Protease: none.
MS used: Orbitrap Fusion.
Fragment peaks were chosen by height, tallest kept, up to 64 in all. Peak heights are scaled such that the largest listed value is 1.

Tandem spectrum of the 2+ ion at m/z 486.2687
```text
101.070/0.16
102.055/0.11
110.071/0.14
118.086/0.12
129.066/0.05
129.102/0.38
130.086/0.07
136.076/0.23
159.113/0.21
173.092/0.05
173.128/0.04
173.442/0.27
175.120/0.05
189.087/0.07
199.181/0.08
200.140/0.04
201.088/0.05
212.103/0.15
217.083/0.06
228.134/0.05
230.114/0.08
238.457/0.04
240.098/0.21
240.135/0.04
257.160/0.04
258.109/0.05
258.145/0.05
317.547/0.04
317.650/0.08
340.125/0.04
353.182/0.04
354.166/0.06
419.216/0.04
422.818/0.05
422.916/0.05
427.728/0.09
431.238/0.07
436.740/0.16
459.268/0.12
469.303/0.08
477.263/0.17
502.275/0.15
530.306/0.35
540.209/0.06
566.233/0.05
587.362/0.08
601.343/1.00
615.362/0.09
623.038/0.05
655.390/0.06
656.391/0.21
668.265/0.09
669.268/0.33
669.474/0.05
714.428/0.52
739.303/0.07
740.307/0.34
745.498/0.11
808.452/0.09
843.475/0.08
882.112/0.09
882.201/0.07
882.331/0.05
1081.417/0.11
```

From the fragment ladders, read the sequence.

The neutral mass of the precursor (m/z 486.2687, 2+) is 970.523 Da.

y series, read from the C-terminus, beginning at water plus a proton (19.018):
y1 118.086: +99.068 = V
y? 459.268: +341.182 = residues not identified by this step
y? 530.306: +71.038 = A
y? 601.343: +71.037 = A
y? 714.428: +113.085 = L/I
y? 843.475: +129.047 = E
From the last y ion to the intact peptide (MH+): 128.06 = Q

Putting the steps together: QELAA[341.182 Da]V. This is not a full sequence. Leu and Ile weigh the same, so both are written L.

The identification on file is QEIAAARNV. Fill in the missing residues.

Gap 341.182 -> ARN (341.181)
Whole peptide: calculated 970.520 Da, measured 970.523.

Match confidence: secure
Fragment matches: 101.070 a1, 102.055 imm. E, 118.086 y1, 230.114 a2, 240.098 b2-H2O, 258.109 b2, 353.182 b3-H2O, 354.166 b3-NH3, 419.216 b8-NH3^2+, 427.728 b8^2+, 459.268 y4, 477.263 p-H2O^2+, 530.306 y5, 601.343 y6, 714.428 y7, 843.475 y8